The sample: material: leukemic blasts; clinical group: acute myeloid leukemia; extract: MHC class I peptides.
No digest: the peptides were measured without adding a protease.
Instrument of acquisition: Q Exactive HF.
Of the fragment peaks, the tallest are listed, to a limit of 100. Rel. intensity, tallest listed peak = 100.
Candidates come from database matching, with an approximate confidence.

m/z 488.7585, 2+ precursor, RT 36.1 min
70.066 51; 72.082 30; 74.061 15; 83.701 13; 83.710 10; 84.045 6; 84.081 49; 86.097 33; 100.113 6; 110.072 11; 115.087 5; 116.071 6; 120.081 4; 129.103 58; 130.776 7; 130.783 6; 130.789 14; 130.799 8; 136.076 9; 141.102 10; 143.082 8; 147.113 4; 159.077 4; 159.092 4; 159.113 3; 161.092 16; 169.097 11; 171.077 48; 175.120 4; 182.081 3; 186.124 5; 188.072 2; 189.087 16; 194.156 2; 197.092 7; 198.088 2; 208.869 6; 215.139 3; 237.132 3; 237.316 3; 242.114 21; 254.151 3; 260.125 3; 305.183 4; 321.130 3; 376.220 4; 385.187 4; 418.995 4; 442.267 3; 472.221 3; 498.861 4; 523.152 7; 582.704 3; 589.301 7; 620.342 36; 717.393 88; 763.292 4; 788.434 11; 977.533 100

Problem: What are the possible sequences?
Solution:
1. TSAPPFASAK, firm, 99%

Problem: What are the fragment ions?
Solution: 147.113 is y1; 305.183 is y3; 376.220 is y4; 620.342 is y6; 717.393 is y7; 788.434 is y8; 189.087 is b2; 260.125 is b3; 129.103 is y1-H2O; 171.077 is b2-H2O; 242.114 is b3-H2O; 74.061 is a1; 161.092 is a2; 70.066 is imm. P; 84.081 is imm. K-NH3; 120.081 is imm. F